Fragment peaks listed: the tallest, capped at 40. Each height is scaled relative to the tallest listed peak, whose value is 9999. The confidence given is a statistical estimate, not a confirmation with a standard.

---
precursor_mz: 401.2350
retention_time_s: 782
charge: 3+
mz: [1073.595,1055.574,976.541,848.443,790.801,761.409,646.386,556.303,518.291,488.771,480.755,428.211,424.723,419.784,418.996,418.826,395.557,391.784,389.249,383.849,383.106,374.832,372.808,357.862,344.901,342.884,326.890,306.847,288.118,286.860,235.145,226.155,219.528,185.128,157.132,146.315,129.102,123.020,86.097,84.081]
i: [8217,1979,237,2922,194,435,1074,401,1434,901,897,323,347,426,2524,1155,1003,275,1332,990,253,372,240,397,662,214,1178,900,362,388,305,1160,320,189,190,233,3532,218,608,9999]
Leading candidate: KPKSDKETRL
P(correct): 99%
Not ruled out: none
Precursor error: +0.4 ppm
Matched intensity: 66%
Bond coverage: 7 of 9
Protein: Protein SDA1 homolog (SDAD1, Q9NVU7)
Location: 605-614
Species: Homo sapiens
Order not fixed by the main ion series: T8-L10
Peaks accounted for:
imm K-NH3 84.081
y_9 1073.595
y_7 848.443
y_9-H2O 1055.574
y_4 518.291
y_3 389.249
b_2 226.155
y_5 646.386
parent-NH3³⁺ 395.557
y_8²⁺ 488.771
imm L/I 86.097
y_6 761.409
b_5 556.303
y_7²⁺ 424.723
internal-PKSD 428.211
y_8 976.541

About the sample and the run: The sample comes from Homo sapiens. Conditions of this sample: extract: MHC class I immunoprecipitated peptides. Undigested sample; no protease applied. The spectra were recorded on orbitrap.